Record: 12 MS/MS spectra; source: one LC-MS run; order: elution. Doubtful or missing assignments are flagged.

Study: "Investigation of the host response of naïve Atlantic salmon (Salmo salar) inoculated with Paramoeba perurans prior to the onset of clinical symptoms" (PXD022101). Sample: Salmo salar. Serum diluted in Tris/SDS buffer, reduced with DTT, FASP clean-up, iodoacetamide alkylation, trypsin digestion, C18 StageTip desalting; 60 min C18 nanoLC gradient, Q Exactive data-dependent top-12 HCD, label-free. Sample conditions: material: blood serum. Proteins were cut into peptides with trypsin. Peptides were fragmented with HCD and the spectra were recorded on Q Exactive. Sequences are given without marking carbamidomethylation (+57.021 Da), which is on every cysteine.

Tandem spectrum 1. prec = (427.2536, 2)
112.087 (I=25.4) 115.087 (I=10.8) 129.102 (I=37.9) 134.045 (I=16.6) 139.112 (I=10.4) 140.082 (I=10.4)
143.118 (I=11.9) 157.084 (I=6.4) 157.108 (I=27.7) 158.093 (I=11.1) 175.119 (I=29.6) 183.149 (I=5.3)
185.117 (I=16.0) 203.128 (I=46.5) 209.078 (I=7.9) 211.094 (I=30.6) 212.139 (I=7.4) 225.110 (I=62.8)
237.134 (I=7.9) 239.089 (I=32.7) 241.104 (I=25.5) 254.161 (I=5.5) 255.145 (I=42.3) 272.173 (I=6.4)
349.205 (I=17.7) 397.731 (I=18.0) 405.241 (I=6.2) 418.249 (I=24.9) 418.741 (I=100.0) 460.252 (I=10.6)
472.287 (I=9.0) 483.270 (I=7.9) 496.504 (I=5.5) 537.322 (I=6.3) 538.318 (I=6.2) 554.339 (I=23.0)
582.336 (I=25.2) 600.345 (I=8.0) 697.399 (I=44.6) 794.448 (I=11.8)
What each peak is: 175.119 y1, 272.173 y2, 472.287 y4, 600.345 y5, 697.399 y6, 349.205 y6^2, 254.161 b2, 483.270 b4, 582.336 b5, 157.108 y1-H2O, 158.093 y1-NH3, 255.145 y2-NH3, 237.134 b2-NH3, 554.339 a5, 418.249 p-H2O^2, 418.741 p-NH3^2, 112.087 Imm-R-NH3
Suggested sequence: RPQTVPR 99%
Order taken from the database: none

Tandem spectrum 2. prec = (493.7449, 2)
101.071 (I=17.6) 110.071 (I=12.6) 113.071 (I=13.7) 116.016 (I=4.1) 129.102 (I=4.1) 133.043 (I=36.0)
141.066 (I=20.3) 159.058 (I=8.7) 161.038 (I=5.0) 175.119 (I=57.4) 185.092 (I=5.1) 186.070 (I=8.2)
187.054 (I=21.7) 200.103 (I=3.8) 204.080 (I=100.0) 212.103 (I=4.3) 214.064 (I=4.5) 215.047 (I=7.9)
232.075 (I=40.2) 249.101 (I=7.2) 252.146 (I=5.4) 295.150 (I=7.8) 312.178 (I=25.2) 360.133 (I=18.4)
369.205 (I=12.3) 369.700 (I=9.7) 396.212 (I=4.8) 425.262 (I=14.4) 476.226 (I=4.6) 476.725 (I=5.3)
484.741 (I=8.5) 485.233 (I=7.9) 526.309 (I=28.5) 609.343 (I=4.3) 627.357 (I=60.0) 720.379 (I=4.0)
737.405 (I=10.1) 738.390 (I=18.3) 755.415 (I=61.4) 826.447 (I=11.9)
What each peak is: 175.119 y1, 312.178 y2, 425.262 y3, 526.309 y4, 627.357 y5, 755.415 y6, 826.447 y7, 232.075 b2, 360.133 b3, 295.150 y2-NH3, 609.343 y5-H2O, 737.405 y6-H2O, 738.390 y6-NH3, 369.205 y6-H2O^2, 369.700 y6-NH3^2, 214.064 b2-H2O, 133.043 a1, 204.080 a2, 484.741 p-H2O^2, 485.233 p-NH3^2, 200.103 internal-AQ, 101.071 Imm-Q, 110.071 Imm-H
Suggested sequence: CAQTTIHR 99%
Protein: Properdin-like (LOC106572045, A0A1S3MDI6) | Order taken from the database: none

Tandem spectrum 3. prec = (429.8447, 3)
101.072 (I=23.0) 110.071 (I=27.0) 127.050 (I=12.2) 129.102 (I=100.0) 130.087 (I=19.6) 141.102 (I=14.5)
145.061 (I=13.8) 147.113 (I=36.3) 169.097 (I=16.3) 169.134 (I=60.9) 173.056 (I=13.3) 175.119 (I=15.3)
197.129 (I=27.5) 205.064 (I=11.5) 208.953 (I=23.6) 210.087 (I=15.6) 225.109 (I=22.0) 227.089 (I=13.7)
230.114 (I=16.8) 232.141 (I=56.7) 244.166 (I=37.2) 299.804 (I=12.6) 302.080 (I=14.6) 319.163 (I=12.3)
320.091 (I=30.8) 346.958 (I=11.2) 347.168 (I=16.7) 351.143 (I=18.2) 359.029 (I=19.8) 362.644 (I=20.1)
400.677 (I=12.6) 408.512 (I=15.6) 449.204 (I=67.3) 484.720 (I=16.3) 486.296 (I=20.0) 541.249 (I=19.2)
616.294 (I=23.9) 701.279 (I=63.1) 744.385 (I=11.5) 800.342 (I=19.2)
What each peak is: 175.119 y1, 232.141 y2, 347.168 y3, 541.249 y5, 701.279 y6, 351.143 y6^2, 800.342 y7, 400.677 y7^2, 449.204 y8^2, 484.720 y9^2, 173.056 b2, 320.091 b3, 302.080 b3-H2O, 145.061 a2, 408.512 p-CH4SO^3, 141.102 internal-AP-CO, 169.097 internal-AP, 169.134 internal-PV-CO, 197.129 internal-PV, 205.064 internal-GM[Oxidation], 110.071 Imm-H
Suggested sequence: DGM[Oxidation]APVCGHDGR 99%
Protein: LOW QUALITY PROTEIN: complement factor I (cfi, A0ABM3EF61) | Order taken from the database: D1-G2, G8-H9

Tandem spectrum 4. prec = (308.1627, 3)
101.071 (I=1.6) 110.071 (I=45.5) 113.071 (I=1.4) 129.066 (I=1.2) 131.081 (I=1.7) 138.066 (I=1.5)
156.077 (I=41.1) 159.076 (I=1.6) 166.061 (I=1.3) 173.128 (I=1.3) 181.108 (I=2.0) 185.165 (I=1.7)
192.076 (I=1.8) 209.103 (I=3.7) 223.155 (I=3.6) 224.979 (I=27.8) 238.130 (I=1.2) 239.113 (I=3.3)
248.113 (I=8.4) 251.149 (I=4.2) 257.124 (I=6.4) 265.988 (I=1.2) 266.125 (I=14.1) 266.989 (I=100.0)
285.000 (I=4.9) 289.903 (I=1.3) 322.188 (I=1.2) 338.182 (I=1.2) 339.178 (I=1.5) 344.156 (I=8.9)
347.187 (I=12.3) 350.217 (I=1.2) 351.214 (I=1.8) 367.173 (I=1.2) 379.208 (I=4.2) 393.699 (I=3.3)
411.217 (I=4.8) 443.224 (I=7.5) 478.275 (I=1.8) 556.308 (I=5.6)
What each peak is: 556.308 y5, 266.125 b2, 367.173 b3, 411.217 y4-NH3, 248.113 b2-H2O, 239.113 b4-H2O^2, 238.130 a2, 339.178 a3, 101.071 Imm-Q, 110.071 Imm-H
Suggested sequence: HQTQPSPK 30%; GATDKAGFR 15%
More than one peptide fits the precursor and some of the fragments.

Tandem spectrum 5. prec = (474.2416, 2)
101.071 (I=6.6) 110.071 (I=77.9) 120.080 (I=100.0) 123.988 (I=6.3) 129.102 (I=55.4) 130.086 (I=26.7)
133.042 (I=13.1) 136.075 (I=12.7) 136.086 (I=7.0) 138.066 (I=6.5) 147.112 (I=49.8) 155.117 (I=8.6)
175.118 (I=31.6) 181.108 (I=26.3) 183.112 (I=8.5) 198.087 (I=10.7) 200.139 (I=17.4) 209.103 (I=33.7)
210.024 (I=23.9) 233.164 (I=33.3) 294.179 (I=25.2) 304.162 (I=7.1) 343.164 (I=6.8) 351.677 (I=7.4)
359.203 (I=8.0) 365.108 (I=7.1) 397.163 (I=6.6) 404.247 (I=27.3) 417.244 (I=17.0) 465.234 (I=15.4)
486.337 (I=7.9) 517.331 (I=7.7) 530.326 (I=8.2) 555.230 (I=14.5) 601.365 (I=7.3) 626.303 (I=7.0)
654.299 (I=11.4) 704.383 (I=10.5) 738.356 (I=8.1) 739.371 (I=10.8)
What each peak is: 147.112 y1, 294.179 y2, 739.371 y7, 209.103 b2, 397.163 b4, 555.230 b6, 654.299 b7, 129.102 y1-H2O, 130.086 y1-NH3, 181.108 a2, 626.303 a7, 465.234 p-H2O^2, 110.071 Imm-H, 120.080 Imm-F
Suggested sequence: HAGMSAVFK 99%
Protein: Coagulation factor VIII (LOC106604360, A0ABM3ES80) | Order taken from the database: H1-A2, G3-M4, S5-A6

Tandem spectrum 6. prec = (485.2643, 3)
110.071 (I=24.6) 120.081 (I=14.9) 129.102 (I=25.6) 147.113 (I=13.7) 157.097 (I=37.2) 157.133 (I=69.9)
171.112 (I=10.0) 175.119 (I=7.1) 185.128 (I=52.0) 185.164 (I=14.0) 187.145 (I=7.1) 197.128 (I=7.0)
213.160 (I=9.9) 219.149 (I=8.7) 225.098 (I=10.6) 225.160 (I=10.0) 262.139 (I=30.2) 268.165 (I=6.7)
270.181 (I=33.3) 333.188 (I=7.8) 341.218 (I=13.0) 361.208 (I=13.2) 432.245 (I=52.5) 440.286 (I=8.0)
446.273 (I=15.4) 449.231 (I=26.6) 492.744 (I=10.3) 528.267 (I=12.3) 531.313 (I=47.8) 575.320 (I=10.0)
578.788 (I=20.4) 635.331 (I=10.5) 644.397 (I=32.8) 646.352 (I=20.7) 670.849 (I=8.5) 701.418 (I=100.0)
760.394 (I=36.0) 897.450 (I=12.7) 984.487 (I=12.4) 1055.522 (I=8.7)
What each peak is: 175.119 y1, 333.188 y3, 446.273 y4, 575.320 y5, 646.352 y6, 760.394 y7, 897.450 y8, 449.231 y8^2, 984.487 y9, 492.744 y9^2, 1055.522 y10, 528.267 y10^2, 578.788 y11^2, 635.331 y12^2, 670.849 y13^2, 185.128 b2, 157.133 a2, 225.098 internal-SH, 110.071 Imm-H
Suggested sequence: IALTASHNAELTGR 99%
Protein: Apolipoprotein B-100 (apoba, A0A1S3SQ44) | Order taken from the database: T12-G13

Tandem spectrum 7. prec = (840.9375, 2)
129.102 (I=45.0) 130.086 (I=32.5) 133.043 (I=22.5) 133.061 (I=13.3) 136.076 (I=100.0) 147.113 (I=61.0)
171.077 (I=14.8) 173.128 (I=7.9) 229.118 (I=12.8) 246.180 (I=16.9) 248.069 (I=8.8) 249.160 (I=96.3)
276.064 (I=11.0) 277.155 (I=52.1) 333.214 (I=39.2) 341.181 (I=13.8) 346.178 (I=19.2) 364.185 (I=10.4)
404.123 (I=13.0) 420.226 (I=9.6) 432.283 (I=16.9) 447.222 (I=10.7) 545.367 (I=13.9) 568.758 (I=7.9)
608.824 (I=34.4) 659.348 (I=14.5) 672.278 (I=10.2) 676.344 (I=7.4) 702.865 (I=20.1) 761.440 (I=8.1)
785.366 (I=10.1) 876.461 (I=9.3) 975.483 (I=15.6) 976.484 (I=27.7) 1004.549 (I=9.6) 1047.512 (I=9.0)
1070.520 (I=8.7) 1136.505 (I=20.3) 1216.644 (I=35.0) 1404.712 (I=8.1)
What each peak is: 147.113 y1, 246.180 y2, 333.214 y3, 432.283 y4, 545.367 y5, 761.440 y7, 876.461 y8, 1004.549 y9, 1216.644 y11, 608.824 y11^2, 659.348 y12^2, 1404.712 y13, 702.865 y13^2, 277.155 b2, 364.185 b3, 1136.505 b10, 568.758 b10^2, 129.102 y1-H2O, 130.086 y1-NH3, 346.178 b3-H2O, 447.222 b4-H2O, 249.160 a2, 229.118 internal-DI, 341.181 internal-PDK, 672.278 internal-PDKDTD, 136.076 Imm-Y
Suggested sequence: YLSTPDKDTDIVSVK 99%
Protein: Apolipoprotein B-100 (apoba, A0A1S3SQ44) | Order taken from the database: Y1-L2, P5-D6, T9-D10

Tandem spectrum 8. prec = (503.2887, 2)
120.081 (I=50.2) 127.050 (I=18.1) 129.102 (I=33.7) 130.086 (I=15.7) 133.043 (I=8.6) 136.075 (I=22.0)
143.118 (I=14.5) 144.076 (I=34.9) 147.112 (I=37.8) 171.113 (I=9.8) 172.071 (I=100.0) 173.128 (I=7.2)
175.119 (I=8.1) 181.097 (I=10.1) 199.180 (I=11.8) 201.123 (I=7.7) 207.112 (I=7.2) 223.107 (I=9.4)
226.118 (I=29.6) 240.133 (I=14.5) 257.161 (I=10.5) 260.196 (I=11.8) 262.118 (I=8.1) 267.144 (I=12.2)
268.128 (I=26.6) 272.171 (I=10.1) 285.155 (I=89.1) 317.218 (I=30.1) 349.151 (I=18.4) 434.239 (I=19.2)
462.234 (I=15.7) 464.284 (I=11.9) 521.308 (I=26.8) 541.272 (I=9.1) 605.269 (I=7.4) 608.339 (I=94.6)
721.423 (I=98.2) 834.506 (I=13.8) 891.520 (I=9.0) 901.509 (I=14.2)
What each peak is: 147.112 y1, 260.196 y2, 317.218 y3, 464.284 y4, 521.308 y5, 608.339 y6, 721.423 y7, 834.506 y8, 891.520 y9, 172.071 b2, 285.155 b3, 129.102 y1-H2O, 130.086 y1-NH3, 267.144 b3-H2O, 268.128 b3-NH3, 144.076 a2, 257.161 a3, 143.118 internal-GL-CO, 171.113 internal-GL, 173.128 internal-IS-CO, 201.123 internal-IS, 262.118 internal-GFG, 349.151 internal-SGFG, 120.081 Imm-F
Suggested sequence: NGLISGFGLK 99%
Protein: trypsin (LOC106605721, A0ABM3EUG9) | Order taken from the database: none

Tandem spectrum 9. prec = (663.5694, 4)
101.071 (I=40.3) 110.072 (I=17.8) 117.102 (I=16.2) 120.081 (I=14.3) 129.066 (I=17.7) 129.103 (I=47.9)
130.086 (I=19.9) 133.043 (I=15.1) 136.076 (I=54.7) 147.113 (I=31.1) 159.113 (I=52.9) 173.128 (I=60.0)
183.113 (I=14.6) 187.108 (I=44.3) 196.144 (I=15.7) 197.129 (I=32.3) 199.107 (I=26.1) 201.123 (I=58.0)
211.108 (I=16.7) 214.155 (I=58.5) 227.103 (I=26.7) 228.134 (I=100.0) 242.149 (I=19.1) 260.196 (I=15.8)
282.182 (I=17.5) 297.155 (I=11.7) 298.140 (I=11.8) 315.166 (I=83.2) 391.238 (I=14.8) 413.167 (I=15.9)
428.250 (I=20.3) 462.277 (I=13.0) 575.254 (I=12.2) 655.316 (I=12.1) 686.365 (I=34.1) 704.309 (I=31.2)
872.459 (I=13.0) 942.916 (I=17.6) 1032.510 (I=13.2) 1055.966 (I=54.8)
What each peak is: 147.113 y1, 260.196 y2, 391.238 y3, 462.277 y4, 686.365 y6, 872.459 y8, 942.916 y16^2, 1055.966 y18^2, 704.309 y18^3, 201.123 b2, 428.250 b4, 129.103 y1-H2O, 130.086 y1-NH3, 183.113 b2-H2O, 282.182 b3-H2O, 173.128 a2, 159.113 internal-SV-CO, 187.108 internal-SV, 199.107 internal-PE-CO, 214.155 internal-QI-CO, 227.103 internal-PE, 228.134 internal-VQ, 242.149 internal-QI, 297.155 internal-SVQ-H2O, 298.140 internal-PEA, 315.166 internal-SVQ, 413.167 internal-PEAD, 101.071 Imm-Q, 110.072 Imm-H, 133.043 Imm-C(cam), 136.076 Imm-Y
Suggested sequence: ISVQIPEADKDMYECSVSHAMLK 99%
Protein: MHC class I antigen (Sasa-ZBA, D0UGE1) | Order taken from the database: I1-S2, V3-Q4, P6-E7, A8-C15, S16-V17, S18-H19

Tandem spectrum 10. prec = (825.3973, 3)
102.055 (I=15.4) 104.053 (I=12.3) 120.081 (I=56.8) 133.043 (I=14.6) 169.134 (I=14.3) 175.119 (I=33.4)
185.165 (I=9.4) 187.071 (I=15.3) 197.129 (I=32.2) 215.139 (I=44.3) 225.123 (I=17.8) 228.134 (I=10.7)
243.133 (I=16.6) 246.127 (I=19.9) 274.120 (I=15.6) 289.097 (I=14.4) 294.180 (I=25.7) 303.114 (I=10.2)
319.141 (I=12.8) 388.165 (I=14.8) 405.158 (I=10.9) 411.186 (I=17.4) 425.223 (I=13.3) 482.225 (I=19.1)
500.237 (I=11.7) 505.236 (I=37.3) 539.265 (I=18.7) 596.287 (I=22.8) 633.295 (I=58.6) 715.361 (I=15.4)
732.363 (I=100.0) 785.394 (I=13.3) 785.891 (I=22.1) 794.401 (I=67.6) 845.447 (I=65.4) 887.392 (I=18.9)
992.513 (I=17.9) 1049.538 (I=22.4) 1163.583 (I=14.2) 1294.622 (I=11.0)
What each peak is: 175.119 y1, 505.236 y4, 633.295 y5, 732.363 y6, 845.447 y7, 992.513 y8, 1049.538 y9, 1163.583 y10, 1294.622 y11, 794.401 y14^2, 243.133 b2, 500.237 b5, 887.392 b8, 785.394 y14-H2O^2, 785.891 y14-NH3^2, 225.123 b2-H2O, 411.186 b4-H2O, 482.225 b5-H2O, 102.055 a1, 215.139 a2, 169.134 internal-PV-CO, 187.071 internal-EG, 197.129 internal-PV, 228.134 internal-IN, 246.127 internal-CI-CO, 274.120 internal-CI, 289.097 internal-GAC, 294.180 internal-PPV, 303.114 internal-MNG, 319.141 internal-NGF, 388.165 internal-CIN, 425.223 internal-PPVM, 539.265 internal-PPVMN, 596.287 internal-PPVMNG, 104.053 Imm-M, 120.081 Imm-F, 133.043 Imm-C(cam)
Suggested sequence: EIEGACINPPVMNGFIVQSNER 99%
Order taken from the database: E1-I2, E3-A5, C6-N8, P9-V11, S19-E21

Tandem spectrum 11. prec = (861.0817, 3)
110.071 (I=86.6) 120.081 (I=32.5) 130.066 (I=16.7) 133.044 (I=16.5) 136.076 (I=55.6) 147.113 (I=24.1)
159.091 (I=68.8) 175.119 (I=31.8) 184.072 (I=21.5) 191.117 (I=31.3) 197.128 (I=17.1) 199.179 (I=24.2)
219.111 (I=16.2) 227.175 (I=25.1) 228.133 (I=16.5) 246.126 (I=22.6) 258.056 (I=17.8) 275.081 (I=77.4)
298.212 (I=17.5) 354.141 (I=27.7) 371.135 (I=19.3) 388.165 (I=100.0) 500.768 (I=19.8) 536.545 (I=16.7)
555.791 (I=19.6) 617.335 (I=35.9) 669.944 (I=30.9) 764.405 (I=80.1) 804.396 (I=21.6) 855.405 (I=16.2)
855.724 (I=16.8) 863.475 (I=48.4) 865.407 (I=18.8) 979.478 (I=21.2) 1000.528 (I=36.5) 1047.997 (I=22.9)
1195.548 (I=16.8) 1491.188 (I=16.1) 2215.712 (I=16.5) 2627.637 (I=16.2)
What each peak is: 175.119 y1, 617.335 y5, 764.405 y6, 863.475 y7, 1000.528 y8, 500.768 y8^2, 979.478 y16^2, 1047.997 y17^2, 275.081 b2, 388.165 b3, 555.791 y9-H2O^2, 258.056 b2-NH3, 371.135 b3-NH3, 1195.548 b20-NH3^2, 133.044 a1, 855.405 p-NH3^3, 228.133 internal-NL, 110.071 Imm-H, 120.081 Imm-F, 159.091 Imm-W
Suggested sequence: CNLVHSDINVDWQHVFSQNLR 90%
Protein: Apolipoprotein B-100 (apoba, A0A1S3SQ44) | Order taken from the database: C1-N2, S6-Q13, S17-L20

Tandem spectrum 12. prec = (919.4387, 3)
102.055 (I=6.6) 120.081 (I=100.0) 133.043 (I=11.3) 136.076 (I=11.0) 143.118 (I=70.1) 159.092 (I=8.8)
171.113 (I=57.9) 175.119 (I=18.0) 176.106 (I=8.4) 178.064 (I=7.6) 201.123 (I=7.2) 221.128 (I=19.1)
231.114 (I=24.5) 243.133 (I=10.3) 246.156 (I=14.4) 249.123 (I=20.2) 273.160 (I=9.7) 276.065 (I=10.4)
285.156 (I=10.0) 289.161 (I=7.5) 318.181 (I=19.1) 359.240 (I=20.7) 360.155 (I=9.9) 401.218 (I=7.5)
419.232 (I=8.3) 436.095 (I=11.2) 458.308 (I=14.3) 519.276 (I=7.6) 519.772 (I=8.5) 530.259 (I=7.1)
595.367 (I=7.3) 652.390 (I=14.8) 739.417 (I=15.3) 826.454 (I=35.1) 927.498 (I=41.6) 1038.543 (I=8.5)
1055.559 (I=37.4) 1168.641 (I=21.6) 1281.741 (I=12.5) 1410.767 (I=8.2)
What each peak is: 175.119 y1, 246.156 y2, 359.240 y3, 458.308 y4, 595.367 y5, 652.390 y6, 739.417 y7, 826.454 y8, 927.498 y9, 1055.559 y10, 1168.641 y11, 1410.767 y13, 171.113 b2, 318.181 b3, 419.232 b4, 519.276 y10-H2O^2, 519.772 y10-NH3^2, 401.218 b4-H2O, 530.259 b5-H2O, 143.118 a2, 201.123 internal-SL, 221.128 internal-FT-CO, 231.114 internal-FT-H2O, 243.133 internal-LE, 249.123 internal-FT, 276.065 internal-CD, 436.095 internal-CCD, 102.055 Imm-E, 120.081 Imm-F, 133.043 Imm-C(cam), 136.076 Imm-Y
Suggested sequence: AVFTECCDYSLELLQTSSGHVLAR 99%
Protein: Complement C5 isoform X1 (c5, A0A1S3PRG9) | Order taken from the database: A1-V2, E5-L11, E12-L13